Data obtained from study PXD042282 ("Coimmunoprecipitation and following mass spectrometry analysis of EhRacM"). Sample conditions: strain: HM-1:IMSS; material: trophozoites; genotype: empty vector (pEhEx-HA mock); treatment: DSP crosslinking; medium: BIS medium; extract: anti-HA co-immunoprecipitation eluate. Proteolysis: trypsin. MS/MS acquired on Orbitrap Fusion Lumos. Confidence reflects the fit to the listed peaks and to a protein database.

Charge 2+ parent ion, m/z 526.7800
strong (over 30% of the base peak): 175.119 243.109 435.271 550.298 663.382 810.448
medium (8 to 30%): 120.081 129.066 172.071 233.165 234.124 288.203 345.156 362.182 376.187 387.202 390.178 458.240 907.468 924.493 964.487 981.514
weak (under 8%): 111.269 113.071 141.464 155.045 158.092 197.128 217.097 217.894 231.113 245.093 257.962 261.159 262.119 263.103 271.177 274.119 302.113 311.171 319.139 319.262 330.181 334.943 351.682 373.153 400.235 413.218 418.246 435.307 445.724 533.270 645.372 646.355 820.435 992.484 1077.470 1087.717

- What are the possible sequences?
  AGNFLDFLR
ID confidence: 99%
Other candidates: none found

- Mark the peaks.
  y1 at 175.119, y2 at 288.203, y3 at 435.271, y4 at 550.298, y5 at 663.382, y6 at 810.448, y7 at 924.493, y8 at 981.514, b2 at 129.066, b3 at 243.109, b4 at 390.178, y1-NH3 at 158.092, y2-NH3 at 271.177, y3-NH3 at 418.246, y4-NH3 at 533.270, y5-H2O at 645.372, y5-NH3 at 646.355, y7-NH3 at 907.468, y8-NH3 at 964.487, b4-NH3 at 373.153, a4 at 362.182, internal GN at 172.071, internal FL-CO at 233.165, internal NF-CO at 234.124, internal FL at 261.159, internal NF at 262.119, internal DF at 263.103, internal GNF at 319.139, internal FLD at 376.187, immonium F at 120.081

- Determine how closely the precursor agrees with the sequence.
  The error is +0.3 ppm, given a calculated m/z of 526.7798.